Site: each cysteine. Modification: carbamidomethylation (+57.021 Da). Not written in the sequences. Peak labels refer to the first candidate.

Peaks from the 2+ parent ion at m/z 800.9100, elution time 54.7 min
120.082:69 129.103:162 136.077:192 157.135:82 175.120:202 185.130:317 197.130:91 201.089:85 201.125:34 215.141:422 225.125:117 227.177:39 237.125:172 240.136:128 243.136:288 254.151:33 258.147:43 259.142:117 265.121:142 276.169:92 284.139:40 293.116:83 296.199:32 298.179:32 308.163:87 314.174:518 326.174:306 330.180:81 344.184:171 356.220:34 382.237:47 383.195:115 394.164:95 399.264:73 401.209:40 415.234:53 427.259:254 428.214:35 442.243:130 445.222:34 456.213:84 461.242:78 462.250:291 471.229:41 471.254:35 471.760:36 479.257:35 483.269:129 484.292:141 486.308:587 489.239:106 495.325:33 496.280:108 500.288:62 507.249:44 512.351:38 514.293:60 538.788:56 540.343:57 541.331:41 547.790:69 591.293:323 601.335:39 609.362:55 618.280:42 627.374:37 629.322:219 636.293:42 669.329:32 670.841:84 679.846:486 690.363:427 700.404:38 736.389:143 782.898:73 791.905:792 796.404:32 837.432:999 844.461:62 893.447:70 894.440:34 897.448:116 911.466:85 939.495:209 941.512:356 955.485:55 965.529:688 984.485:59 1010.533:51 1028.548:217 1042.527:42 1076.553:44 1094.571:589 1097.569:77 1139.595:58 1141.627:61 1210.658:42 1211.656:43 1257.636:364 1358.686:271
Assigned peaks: 175.120 y1 +R, 276.169 y2 +T, 462.250 y3 +W, 591.293 y4 +E, 690.363 y5 +V, 837.432 y6 +F, 965.529 y7 +K, 483.269 y7²⁺, 1094.571 y8 +E, 547.790 y8²⁺, 1257.636 y9 +Y, 629.322 y9²⁺, 1358.686 y10 +T, 679.846 y10²⁺, 736.389 y11²⁺ +L, 243.136 b2 +EL, 344.184 b3 +T, 507.249 b4 +Y, 636.293 b5 +E, 911.466 b7 +KF, 1010.533 b8 +V, 259.142 y2-NH3, 445.222 y3-NH3, 1076.553 y8-H2O, 538.788 y8-H2O²⁺, 670.841 y10-H2O²⁺, 225.125 b2-H2O, 326.174 b3-H2O, 489.239 b4-H2O, 618.280 b5-H2O, 893.447 b7-H2O, 894.440 b7-NH3, 215.141 a2, 479.257 a4, 791.905 precursor-H2O²⁺, 237.125 int TY-CO, 240.136 int EK-H2O, 258.147 int EK, 265.121 int TY, 293.116 int YE, 394.164 int TYE, 120.082 imm(F), 136.077 imm(Y)
Peptide: ELTYEKFVEWTR [99%]
Modifications: none | Elemental formula: C75H109N17O22 | Monoisotopic mass: 1599.7933 Da | Explained intensity: 62% | Cleavages seen: 11 of 11 | Protein match: Serpin B6 (SERPINB6, P35237) | Taxon: Homo sapiens

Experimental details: Sample organism: Homo sapiens. The proteins were cleaved with trypsin. The method of fragmentation was HCD.